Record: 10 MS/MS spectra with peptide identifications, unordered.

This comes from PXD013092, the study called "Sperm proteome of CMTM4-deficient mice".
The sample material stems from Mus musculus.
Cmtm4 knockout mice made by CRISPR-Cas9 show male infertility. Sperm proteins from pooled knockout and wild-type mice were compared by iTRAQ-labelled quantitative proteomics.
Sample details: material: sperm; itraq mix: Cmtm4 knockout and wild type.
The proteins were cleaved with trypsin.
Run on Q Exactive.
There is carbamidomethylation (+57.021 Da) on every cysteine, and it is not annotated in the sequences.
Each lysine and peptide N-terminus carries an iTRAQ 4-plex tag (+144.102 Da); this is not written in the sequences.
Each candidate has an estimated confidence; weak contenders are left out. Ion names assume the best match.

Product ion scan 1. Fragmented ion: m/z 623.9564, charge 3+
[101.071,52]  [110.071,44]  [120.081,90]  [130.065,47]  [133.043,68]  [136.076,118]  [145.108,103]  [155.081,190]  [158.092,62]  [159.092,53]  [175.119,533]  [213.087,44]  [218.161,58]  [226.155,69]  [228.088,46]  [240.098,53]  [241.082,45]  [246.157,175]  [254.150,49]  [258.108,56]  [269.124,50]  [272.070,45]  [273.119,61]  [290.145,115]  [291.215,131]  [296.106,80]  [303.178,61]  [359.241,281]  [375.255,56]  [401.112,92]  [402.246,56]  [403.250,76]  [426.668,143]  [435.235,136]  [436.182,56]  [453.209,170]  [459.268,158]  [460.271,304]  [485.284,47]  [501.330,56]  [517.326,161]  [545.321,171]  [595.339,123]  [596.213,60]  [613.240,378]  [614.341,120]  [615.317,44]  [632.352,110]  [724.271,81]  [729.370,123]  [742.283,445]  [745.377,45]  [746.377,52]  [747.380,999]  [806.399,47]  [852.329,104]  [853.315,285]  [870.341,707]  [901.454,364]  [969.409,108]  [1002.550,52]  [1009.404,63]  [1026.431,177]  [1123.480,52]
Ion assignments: y1 at 175.119 | y2 at 290.145 | y3 at 453.209 | y4 at 613.240 | y5 at 742.283 | y6 at 870.341 | y7 at 969.409 | y8 at 1026.431 | y9 at 1123.480 | b1 at 246.157 | b2 at 359.241 | b3 at 545.321 | b4 at 632.352 | b5 at 747.380 | b7 at 901.454 | y1-NH3 at 158.092 | y2-NH3 at 273.119 | y3-NH3 at 436.182 | y4-NH3 at 596.213 | y5-H2O at 724.271 | y6-H2O at 852.329 | y6-NH3 at 853.315 | y6-H2O(2+) at 426.668 | y8-NH3 at 1009.404 | b4-H2O at 614.341 | b5-H2O at 729.370 | a1 at 218.161 | a3 at 517.326 | internal PG at 155.081 | internal DP at 213.087 | internal QE-H2O at 240.098 | internal PGV at 254.150 | internal QE at 258.108 | imm Q at 101.071 | imm C(cam) at 133.043 | imm Y at 136.076 | imm W at 159.092 | cleaved tag at 145.108
Top candidate: TLWSDPGVQECYDR
Confidence in the match: near certain, 99%
Monoisotopic mass: 1868.8485 Da | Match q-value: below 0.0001 | Organism: Mus musculus | Precursor neutral mass: 1868.847 Da | Residues whose order the peaks leave open: none

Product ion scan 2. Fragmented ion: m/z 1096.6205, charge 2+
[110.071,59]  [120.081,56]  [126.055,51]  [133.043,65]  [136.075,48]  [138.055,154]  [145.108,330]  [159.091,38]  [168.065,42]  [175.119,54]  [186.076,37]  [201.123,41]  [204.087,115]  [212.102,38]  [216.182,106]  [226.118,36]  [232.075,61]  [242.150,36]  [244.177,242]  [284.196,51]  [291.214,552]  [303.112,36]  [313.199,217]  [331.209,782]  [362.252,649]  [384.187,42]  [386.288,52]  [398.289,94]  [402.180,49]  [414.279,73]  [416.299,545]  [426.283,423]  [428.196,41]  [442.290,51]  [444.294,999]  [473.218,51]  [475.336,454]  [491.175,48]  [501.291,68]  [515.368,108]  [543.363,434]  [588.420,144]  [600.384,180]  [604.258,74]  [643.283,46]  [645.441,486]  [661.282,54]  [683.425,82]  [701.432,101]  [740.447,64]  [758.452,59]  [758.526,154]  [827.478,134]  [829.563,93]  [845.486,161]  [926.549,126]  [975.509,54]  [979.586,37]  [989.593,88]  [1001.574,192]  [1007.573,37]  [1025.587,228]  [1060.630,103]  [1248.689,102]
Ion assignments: y1 at 291.214 | y2 at 362.252 | y3 at 475.336 | y4 at 588.420 | y5 at 645.441 | y6 at 758.526 | y7 at 829.563 | y8 at 989.593 | y9 at 1060.630 | y11 at 1248.689 | b1 at 244.177 | b2 at 331.209 | b3 at 444.294 | b4 at 543.363 | b5 at 600.384 | b6 at 701.432 | b7 at 758.452 | b8 at 845.486 | b10 at 1001.574 | b2-H2O at 313.199 | b3-H2O at 426.283 | b6-H2O at 683.425 | b7-H2O at 740.447 | b8-H2O at 827.478 | b9-H2O at 926.549 | a1 at 216.182 | a3 at 416.299 | a4 at 515.368 | internal SI at 201.123 | internal AC at 232.075 | internal AIG at 242.150 | internal IGI at 284.196 | internal ACA at 303.112 | internal CAIG at 402.180 | imm C(cam) at 133.043 | cleaved tag at 145.108
Top candidate: VSIVGTGSVGMACAIGIIAK
Confidence in the match: near certain, 99%
Monoisotopic mass: 2191.2312 Da | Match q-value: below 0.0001 | Organism: Mus musculus | Precursor neutral mass: 2191.226 Da | Residues whose order the peaks leave open: none

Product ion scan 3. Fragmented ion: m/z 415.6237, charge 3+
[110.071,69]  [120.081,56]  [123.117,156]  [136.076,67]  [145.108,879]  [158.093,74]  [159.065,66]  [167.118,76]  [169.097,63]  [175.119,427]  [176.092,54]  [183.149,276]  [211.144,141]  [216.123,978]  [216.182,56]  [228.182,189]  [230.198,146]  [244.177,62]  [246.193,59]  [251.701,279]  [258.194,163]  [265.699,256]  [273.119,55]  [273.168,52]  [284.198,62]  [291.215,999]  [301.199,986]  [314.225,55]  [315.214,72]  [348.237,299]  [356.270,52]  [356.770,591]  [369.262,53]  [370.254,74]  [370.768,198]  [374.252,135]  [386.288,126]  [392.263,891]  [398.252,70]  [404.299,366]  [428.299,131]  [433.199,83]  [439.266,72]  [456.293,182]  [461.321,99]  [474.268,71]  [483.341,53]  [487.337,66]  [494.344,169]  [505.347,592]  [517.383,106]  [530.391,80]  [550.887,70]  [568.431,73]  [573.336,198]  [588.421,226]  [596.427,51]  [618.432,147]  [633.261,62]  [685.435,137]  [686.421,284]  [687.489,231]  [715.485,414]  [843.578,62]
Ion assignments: y1 at 291.215 | y2 at 392.263 | y3 at 505.347 | y4 at 618.432 | y5 at 715.485 | y6(2+) at 494.344 | b1 at 258.194 | b2 at 530.391 | b2(2+) at 265.699 | b3(2+) at 314.225 | b4(2+) at 370.768 | y2-H2O at 374.252 | y3-H2O at 487.337 | a1 at 230.198 | internal KPI at 483.341 | internal KPIL at 596.427 | cleaved tag at 145.108
Top candidate: LKPILTK
Confidence in the match: very likely, 90%
Monoisotopic mass: 1243.8593 Da | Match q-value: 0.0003 | Organism: Mus musculus | Precursor neutral mass: 1243.849 Da | Residues whose order the peaks leave open: none

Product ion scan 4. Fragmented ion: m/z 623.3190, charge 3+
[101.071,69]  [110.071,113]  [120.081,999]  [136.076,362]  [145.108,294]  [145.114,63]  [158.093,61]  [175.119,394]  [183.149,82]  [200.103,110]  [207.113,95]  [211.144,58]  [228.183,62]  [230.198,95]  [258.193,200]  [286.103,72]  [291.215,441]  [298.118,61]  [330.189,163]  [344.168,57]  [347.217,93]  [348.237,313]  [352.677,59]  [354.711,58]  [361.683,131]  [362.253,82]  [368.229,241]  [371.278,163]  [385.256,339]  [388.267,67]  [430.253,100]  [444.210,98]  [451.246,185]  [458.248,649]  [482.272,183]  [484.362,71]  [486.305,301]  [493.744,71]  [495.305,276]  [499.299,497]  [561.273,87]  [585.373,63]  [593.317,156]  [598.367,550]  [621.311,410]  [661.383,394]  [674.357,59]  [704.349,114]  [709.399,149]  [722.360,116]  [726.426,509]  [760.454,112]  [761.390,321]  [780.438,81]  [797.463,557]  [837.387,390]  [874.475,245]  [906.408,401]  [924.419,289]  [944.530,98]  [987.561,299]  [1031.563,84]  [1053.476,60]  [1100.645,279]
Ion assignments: y1 at 175.119 | y3 at 385.256 | y4 at 499.299 | y5 at 598.367 | y6 at 726.426 | y7 at 797.463 | y8 at 944.530 | y9 at 1031.563 | b2 at 330.189 | b3 at 458.248 | b4 at 621.311 | b5 at 722.360 | b6 at 837.387 | b7 at 924.419 | y1-NH3 at 158.093 | y3-NH3 at 368.229 | y4-NH3 at 482.272 | y6-NH3 at 709.399 | y7-NH3 at 780.438 | b5-H2O at 704.349 | b7-H2O at 906.408 | b8-H2O at 1053.476 | a3 at 430.253 | a4 at 593.317 | internal PL-CO at 183.149 | internal AQ at 200.103 | internal PL at 211.144 | imm Q at 101.071 | imm F at 120.081 | imm Y at 136.076 | cleaved tag at 145.108
Top candidate: GQQYTDSFAQVNPLR
Confidence in the match: near certain, 99%
Monoisotopic mass: 1866.9346 Da | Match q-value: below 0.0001 | Precursor neutral mass: 1866.935 Da | Residues whose order the peaks leave open: G1-Q2, P13-L14

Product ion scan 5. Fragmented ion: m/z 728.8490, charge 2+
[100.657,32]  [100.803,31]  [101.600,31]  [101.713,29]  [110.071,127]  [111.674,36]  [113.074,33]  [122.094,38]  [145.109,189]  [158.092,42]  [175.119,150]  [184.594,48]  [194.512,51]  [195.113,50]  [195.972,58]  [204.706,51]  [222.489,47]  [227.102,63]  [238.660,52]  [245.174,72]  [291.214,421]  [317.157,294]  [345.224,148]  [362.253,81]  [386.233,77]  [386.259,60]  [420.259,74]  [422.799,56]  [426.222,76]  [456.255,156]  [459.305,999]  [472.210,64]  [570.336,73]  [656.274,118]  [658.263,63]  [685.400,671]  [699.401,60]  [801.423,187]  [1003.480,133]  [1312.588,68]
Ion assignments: y1 at 175.119 | y3 at 345.224 | y7 at 801.423 | y9 at 1003.480 | b2 at 317.157 | b5 at 656.274 | y1-NH3 at 158.092 | y4-H2O at 456.255 | a3 at 426.222 | imm H at 110.071 | cleaved tag at 145.109
Top candidate: GDHSDQQAELGR
Confidence in the match: very likely, 90%
Monoisotopic mass: 1455.6824 Da | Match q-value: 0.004 | Organism: Mus musculus | Precursor neutral mass: 1455.683 Da | Residues whose order the peaks leave open: G1-D2, S4-D5, Q6-E9, L10-G11

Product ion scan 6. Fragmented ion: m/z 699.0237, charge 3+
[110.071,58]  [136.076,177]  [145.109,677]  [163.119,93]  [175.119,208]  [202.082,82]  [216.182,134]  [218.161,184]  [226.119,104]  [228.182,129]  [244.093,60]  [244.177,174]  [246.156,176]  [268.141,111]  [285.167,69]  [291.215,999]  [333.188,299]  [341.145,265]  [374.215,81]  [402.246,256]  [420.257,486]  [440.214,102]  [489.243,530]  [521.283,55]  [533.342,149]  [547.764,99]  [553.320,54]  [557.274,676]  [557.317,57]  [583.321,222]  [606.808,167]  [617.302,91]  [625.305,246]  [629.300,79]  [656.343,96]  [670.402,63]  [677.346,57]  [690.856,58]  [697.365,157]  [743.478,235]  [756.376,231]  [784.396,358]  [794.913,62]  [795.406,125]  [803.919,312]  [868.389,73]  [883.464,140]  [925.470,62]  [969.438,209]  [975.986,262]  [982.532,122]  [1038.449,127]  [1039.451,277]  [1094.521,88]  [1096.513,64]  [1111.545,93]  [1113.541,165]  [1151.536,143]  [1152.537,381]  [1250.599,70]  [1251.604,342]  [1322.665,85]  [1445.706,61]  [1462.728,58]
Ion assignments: y1 at 291.215 | y2 at 420.257 | y3 at 583.321 | y4 at 697.365 | y5 at 784.396 | y6 at 883.464 | y7 at 982.532 | y10 at 1322.665 | y12(2+) at 803.919 | y14(2+) at 925.470 | b1 at 246.156 | b2 at 374.215 | b3 at 489.243 | b4 at 617.302 | b8 at 1113.541 | b8(2+) at 557.274 | b9(2+) at 606.808 | b10(2+) at 656.343 | y2-H2O at 402.246 | y12-H2O(2+) at 794.913 | y12-NH3(2+) at 795.406 | b5-NH3 at 756.376 | b8-NH3 at 1096.513 | b11-H2O(2+) at 690.856 | a1 at 218.161 | internal SN at 202.082 | internal PQ at 226.119 | internal QD at 244.093 | internal QR at 285.167 | internal PQD at 341.145 | internal PQDV at 440.214 | imm Y at 136.076 | cleaved tag at 145.109
Top candidate: TQDQRPQDVVSNYEK
Confidence in the match: near certain, 99%
Monoisotopic mass: 2094.0585 Da | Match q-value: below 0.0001 | Organism: Mus musculus | Precursor neutral mass: 2094.049 Da | Residues whose order the peaks leave open: P6-D8

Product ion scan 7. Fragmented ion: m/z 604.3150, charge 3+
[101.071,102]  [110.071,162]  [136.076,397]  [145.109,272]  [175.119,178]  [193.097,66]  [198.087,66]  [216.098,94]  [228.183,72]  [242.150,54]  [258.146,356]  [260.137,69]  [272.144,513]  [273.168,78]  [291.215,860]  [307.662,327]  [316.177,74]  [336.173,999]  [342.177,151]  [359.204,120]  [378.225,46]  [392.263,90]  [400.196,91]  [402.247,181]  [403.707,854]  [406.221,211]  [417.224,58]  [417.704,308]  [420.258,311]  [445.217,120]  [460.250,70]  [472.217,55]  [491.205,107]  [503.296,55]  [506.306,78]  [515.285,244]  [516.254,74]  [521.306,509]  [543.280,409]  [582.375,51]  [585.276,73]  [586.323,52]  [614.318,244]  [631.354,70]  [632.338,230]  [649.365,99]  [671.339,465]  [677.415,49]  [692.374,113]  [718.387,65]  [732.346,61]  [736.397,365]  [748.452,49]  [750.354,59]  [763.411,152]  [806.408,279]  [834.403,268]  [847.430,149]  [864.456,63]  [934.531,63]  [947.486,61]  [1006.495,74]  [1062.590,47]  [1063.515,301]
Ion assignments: y1 at 291.215 | y2 at 420.258 | y3 at 521.306 | y4 at 649.365 | y5 at 736.397 | y6 at 864.456 | b2 at 406.221 | b3 at 543.280 | b3(2+) at 272.144 | b4 at 614.318 | b4(2+) at 307.662 | b5 at 671.339 | b5(2+) at 336.173 | b6 at 834.403 | b6(2+) at 417.704 | b7 at 947.486 | y2-H2O at 402.247 | y3-H2O at 503.296 | y4-H2O at 631.354 | y4-NH3 at 632.338 | y4-H2O(2+) at 316.177 | y5-H2O at 718.387 | y6-NH3 at 847.430 | a2 at 378.225 | a3 at 515.285 | a4 at 586.323 | a6 at 806.408 | internal QS-H2O at 198.087 | internal QS at 216.098 | internal LQ at 242.150 | imm Q at 101.071 | imm H at 110.071 | imm Y at 136.076 | cleaved tag at 145.109
Top candidate: NFHAGYLQSQTEK
Confidence in the match: near certain, 99%
Monoisotopic mass: 1809.9253 Da | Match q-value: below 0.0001 | Organism: Mus musculus | Precursor neutral mass: 1809.923 Da | Residues whose order the peaks leave open: N1-F2

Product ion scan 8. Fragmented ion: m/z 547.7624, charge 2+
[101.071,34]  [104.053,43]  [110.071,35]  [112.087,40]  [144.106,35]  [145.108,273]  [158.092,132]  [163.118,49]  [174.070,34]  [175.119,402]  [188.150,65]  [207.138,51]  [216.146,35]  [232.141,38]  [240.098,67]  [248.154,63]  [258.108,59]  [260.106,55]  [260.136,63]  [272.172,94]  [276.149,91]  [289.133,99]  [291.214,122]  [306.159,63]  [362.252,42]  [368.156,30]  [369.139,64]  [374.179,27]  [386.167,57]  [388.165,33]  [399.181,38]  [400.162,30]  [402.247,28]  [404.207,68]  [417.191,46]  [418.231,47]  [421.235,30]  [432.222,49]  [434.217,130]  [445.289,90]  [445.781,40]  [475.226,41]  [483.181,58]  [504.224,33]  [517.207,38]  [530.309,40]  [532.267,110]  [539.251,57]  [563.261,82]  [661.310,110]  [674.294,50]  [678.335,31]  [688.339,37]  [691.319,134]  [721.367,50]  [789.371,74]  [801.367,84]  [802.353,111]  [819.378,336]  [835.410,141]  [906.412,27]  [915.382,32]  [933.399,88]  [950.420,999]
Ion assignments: y1 at 175.119 | y2 at 306.159 | y3 at 434.217 | y4 at 563.261 | y5 at 691.319 | y6 at 819.378 | b1 at 276.149 | b2 at 404.207 | b3 at 532.267 | b4 at 661.310 | b5 at 789.371 | y1-NH3 at 158.092 | y2-NH3 at 289.133 | y3-NH3 at 417.191 | y5-NH3 at 674.294 | y6-H2O at 801.367 | y6-NH3 at 802.353 | a1 at 248.154 | prec-NH3(2+) at 539.251 | internal QE-H2O at 240.098 | internal QE at 258.108 | internal QM at 260.106 | internal QQE-H2O at 368.156 | internal QQE at 386.167 | internal QEQM at 517.207 | imm Q at 101.071 | imm M at 104.053 | imm R-NH3 at 112.087 | cleaved tag at 145.108
Top candidate: MQQEQMR
Confidence in the match: near certain, 99%
Monoisotopic mass: 1093.5130 Da | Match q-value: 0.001 | Organism: Mus musculus | Precursor neutral mass: 1093.510 Da | Residues whose order the peaks leave open: none

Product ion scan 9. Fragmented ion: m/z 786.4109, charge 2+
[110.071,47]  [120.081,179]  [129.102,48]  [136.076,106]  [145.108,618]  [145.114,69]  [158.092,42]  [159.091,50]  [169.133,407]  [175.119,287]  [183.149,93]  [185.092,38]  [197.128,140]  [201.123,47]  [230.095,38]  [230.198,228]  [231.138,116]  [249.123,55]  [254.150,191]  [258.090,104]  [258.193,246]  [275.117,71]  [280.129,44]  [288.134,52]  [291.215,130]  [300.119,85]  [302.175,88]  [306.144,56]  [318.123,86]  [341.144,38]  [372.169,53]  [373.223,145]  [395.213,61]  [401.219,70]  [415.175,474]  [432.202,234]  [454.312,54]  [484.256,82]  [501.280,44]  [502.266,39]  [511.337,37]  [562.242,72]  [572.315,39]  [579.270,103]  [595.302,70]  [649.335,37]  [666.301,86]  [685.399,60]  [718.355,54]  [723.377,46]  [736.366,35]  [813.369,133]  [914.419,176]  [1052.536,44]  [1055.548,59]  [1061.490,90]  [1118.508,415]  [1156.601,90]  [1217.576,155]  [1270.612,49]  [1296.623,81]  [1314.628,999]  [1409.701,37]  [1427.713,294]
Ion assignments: y1 at 175.119 | y3 at 432.202 | y4 at 579.270 | y5 at 666.301 | y6 at 813.369 | y7 at 914.419 | y8 at 1061.490 | y9 at 1118.508 | y10 at 1217.576 | y11 at 1314.628 | b1 at 258.193 | b3 at 454.312 | b4 at 511.337 | y1-NH3 at 158.092 | y2-NH3 at 318.123 | y3-NH3 at 415.175 | y4-NH3 at 562.242 | y11-H2O at 1296.623 | a1 at 230.198 | internal PV-CO at 169.133 | internal PV at 197.128 | internal PC-CO at 230.095 | internal FT at 249.123 | internal PVG at 254.150 | internal PC at 258.090 | internal GFT-H2O at 288.134 | internal GFT at 306.144 | internal PVGF at 401.219 | internal PVGFT at 502.266 | internal PVGFTF at 649.335 | imm F at 120.081 | cleaved tag at 145.108
Top candidate: LPVGFTFSFPCR
Confidence in the match: near certain, 99%
Monoisotopic mass: 1570.8088 Da | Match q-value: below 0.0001 | Organism: Mus musculus | Precursor neutral mass: 1570.807 Da | Residues whose order the peaks leave open: P10-C11

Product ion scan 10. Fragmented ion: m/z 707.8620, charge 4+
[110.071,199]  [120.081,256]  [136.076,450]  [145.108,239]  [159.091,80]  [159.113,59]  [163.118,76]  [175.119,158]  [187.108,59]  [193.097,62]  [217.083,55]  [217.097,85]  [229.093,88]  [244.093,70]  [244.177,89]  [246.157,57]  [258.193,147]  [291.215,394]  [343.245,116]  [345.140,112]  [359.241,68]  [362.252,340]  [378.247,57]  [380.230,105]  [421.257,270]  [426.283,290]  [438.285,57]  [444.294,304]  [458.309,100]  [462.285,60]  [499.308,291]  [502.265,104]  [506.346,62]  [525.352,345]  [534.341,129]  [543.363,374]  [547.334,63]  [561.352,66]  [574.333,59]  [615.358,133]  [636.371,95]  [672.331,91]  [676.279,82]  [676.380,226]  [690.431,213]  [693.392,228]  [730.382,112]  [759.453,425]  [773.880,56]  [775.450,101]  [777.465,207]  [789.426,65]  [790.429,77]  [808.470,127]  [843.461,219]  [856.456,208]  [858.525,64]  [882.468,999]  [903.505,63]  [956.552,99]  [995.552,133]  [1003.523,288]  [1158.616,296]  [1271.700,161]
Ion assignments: y1 at 291.215 | y2 at 362.252 | y3 at 499.308 | y4 at 636.371 | y5 at 693.392 | y6 at 856.456 | y7 at 1003.523 | y7(2+) at 502.265 | y12(2+) at 773.880 | b1 at 244.177 | b2 at 343.245 | b3 at 444.294 | b4 at 543.363 | b5 at 690.431 | b6 at 777.465 | b3-H2O at 426.283 | b4-H2O at 525.352 | b6-H2O at 759.453 | b7-H2O at 858.525 | internal SV-CO at 159.113 | internal SV at 187.108 | internal SE at 217.083 | internal NN at 229.093 | internal EN at 244.093 | imm H at 110.071 | imm F at 120.081 | imm Y at 136.076 | cleaved tag at 145.108
Top candidate: VVTVFSVADGYSENNVFYGHHAK
Confidence in the match: near certain, 99%
Monoisotopic mass: 2827.4173 Da | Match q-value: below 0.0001 | Organism: Mus musculus | Precursor neutral mass: 2827.419 Da | Residues whose order the peaks leave open: V7-Y11, S12-V16